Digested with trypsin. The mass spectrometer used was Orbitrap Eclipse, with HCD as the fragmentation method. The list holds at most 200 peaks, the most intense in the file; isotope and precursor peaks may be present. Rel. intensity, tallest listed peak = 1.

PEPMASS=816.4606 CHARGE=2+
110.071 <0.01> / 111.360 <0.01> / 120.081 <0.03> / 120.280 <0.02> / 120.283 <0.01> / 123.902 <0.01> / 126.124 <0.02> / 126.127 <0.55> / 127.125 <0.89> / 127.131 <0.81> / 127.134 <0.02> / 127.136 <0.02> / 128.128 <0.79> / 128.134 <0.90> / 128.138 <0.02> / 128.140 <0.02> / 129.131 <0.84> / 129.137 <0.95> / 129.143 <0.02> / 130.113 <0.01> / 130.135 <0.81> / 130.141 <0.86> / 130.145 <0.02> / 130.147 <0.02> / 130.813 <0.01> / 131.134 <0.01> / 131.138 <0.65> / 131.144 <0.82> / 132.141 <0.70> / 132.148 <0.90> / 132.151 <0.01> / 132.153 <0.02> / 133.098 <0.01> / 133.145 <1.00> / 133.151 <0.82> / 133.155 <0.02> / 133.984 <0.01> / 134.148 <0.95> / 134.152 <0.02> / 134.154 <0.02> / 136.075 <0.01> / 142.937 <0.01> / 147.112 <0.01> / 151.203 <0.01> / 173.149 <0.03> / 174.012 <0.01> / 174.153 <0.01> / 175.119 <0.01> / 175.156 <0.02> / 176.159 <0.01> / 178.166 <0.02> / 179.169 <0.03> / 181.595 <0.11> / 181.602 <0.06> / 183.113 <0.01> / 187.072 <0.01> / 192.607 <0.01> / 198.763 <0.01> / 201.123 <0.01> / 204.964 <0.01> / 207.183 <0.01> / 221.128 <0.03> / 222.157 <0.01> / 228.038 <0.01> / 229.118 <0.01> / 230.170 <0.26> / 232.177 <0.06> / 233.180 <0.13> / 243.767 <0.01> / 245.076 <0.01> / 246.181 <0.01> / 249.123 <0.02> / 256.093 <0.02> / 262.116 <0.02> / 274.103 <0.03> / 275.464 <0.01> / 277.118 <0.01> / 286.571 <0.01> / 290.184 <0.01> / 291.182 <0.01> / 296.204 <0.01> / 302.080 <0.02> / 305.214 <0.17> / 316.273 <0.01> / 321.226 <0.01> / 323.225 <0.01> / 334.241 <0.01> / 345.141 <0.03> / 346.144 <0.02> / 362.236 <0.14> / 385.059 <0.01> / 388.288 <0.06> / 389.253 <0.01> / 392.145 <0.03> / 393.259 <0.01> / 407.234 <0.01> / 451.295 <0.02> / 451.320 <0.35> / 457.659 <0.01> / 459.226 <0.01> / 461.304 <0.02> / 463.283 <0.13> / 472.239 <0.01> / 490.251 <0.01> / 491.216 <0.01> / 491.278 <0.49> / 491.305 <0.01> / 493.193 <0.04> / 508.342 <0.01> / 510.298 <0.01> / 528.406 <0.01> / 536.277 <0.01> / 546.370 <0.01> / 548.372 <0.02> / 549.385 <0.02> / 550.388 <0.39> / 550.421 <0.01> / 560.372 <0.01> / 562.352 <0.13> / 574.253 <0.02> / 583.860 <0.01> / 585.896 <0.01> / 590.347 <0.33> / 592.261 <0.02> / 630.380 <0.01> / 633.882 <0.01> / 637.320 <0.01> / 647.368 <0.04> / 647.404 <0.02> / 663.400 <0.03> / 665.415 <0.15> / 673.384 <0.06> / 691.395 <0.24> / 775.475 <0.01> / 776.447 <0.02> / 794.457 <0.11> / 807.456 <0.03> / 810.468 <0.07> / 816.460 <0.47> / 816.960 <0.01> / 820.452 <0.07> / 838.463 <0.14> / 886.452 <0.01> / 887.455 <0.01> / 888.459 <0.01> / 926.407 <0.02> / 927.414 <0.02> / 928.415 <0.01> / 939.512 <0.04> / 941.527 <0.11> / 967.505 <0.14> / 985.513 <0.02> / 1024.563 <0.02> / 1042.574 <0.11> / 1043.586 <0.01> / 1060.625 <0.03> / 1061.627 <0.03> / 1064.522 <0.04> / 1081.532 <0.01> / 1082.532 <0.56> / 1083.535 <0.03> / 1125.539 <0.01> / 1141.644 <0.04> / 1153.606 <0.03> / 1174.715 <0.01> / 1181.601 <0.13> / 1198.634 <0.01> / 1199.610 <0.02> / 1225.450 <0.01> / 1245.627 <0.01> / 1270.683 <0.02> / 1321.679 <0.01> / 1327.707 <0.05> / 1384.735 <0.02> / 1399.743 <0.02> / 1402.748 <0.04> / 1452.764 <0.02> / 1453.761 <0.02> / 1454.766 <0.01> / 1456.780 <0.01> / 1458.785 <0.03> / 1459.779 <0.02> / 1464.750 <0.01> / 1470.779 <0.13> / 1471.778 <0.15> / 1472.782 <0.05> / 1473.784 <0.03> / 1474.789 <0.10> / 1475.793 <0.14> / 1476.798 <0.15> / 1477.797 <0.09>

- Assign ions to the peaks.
  y1 +K[+304.2071] 451.320
y2 +V 550.388
y3 +D 665.415
y4 +E 794.457
y5 +F 941.527
y6 +T 1042.574
y7 +V 1141.644
y8 +E 1270.683
b1 +[+304.2071]-G 362.236
b2 +E 491.278
b3 +V 590.347
b4 +T 691.395
b5 +F 838.463
b6 +E 967.505
b7 +D 1082.532
b8 +V 1181.601
y3-H2O 647.404
y4-H2O 776.447
y6-H2O 1024.563
b4-H2O 673.384
b5-H2O 820.452
b7-H2O 1064.522
a1 334.241
a2 463.283
a3 562.352
a4 663.400
a5 810.468
a6 939.512
a8 1153.606
prec-H2O^2 807.456
prec^2 816.460
internal-VT-H2O 183.113
internal-VT 201.123
internal-TF-CO 221.128
internal-EV 229.118
internal-ED 245.076
internal-TF 249.123
internal-FE 277.118
internal-FED 392.145
internal-FEDV 491.216
internal-TFED 493.193
imm. F 120.081
cleaved tag 305.214
tag reporter 126.124
tag reporter 126.127
tag reporter 127.125
tag reporter 127.131
tag reporter 127.134
tag reporter 127.136
tag reporter 128.128
tag reporter 128.134
tag reporter 128.138
tag reporter 128.140
tag reporter 129.131
tag reporter 129.137
tag reporter 129.143
tag reporter 130.135
tag reporter 130.141
tag reporter 130.145
tag reporter 130.147
tag reporter 131.134
tag reporter 131.138
tag reporter 131.144
tag reporter 132.141
tag reporter 132.148
tag reporter 132.151
tag reporter 132.153
tag reporter 133.145
tag reporter 133.151
tag reporter 133.155
tag reporter 134.148
tag reporter 134.152
tag reporter 134.154
prec^2 iso1 816.960
y6 iso1 1043.586
b7 iso1 1083.535

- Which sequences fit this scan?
  - [+304.2071]-GEVTFEDVK[+304.2071]	99%

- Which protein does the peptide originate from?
  Electrogenic aspartate/glutamate antiporter SLC25A13, mitochondrial (Slc25a13, Q9QXX4), residues 105 to 113.

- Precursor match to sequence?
  Calculated m/z: 816.4604; error: +0.2 ppm.